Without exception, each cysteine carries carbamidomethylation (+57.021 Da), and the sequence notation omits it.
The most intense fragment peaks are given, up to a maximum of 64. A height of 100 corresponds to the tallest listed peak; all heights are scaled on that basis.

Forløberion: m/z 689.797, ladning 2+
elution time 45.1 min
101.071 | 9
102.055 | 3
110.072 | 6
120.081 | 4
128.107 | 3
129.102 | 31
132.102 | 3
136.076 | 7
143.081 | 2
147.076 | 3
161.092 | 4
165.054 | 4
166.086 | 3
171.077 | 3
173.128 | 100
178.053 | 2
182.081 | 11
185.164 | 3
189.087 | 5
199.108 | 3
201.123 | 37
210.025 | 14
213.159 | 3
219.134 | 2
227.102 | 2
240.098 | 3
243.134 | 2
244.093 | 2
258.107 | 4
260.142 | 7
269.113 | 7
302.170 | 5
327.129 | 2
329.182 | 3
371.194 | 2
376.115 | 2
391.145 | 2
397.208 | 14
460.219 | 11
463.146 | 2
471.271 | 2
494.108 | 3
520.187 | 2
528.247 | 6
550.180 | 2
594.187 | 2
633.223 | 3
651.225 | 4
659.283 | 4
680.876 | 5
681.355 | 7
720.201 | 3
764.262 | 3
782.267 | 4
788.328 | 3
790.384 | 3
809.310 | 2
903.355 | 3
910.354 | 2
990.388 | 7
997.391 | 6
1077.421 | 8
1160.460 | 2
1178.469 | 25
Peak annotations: y1 182.081; y2 269.113; y3 397.208; y4 528.247; y5 659.283; y6 788.328; y7 903.355; y8 990.388; y9 1077.421; y10 1178.469; b2 201.123; b3 302.170; y10-H2O 1160.460; b4-H2O 371.194; a2 173.128; internal TS-CO 161.092; internal TS-H2O 171.077; internal TS 189.087; internal MK 260.142; internal DEM 376.115; internal TSSD 391.145; internal SDEM 463.146; E immonium 102.055; Y immonium 136.076
Likeliest peptide: TVTSSDEMMKSY
Posterior probability: 0.99
Modified residues: none | Theoretical neutral mass: 1377.5792 Da | Cleavages seen: 10 of 11 | Protein match: DNA-dependent protein kinase catalytic subunit (PRKDC, P78527) | Neutral mass: 1377.579 Da

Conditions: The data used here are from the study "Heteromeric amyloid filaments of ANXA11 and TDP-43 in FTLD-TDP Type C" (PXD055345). The sample under study is from Homo sapiens. Experimental condition: material: prefrontal cortex, sarkosyl-insoluble filament extract; clinical group: FTLD-TDP type C; extract: sarkosyl-insoluble, chymotrypsin digest; fraction: 1. The protease used was chymotrypsin. The measurements used Q Exactive Plus as the mass spectrometer and HCD for fragmentation.